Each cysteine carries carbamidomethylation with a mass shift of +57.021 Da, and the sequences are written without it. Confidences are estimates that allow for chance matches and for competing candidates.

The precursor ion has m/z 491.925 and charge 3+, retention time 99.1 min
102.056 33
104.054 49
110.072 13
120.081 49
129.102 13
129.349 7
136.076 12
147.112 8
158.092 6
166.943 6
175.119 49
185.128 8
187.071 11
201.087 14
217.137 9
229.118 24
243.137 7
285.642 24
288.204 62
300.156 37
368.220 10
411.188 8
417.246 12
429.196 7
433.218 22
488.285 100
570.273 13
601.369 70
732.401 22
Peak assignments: 175.119 -> y1; 288.204 -> y2; 417.246 -> y3; 488.285 -> y4; 601.369 -> y5; 732.401 -> y6; 300.156 -> b3; 158.092 -> y1-NH3; 185.128 -> internal LA; 187.071 -> internal GE; 201.087 -> internal EA; 243.137 -> internal EI; 429.196 -> internal GEIE; 102.056 -> immonium E; 104.054 -> immonium M
Top hit: LGEIEAEMLAEIR, probability 0.99
Molecular formula: C63H108N16O22S
Theoretical neutral mass: 1472.7545 Da
Explained intensity: 69%
Backbone bonds with an ion: 7 of 12

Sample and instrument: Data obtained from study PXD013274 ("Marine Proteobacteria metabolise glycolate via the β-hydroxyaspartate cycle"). Taxonomy: Paracoccus denitrificans PD1222. Protein digestion was performed with trypsin. Analysis was carried out on Q Exactive.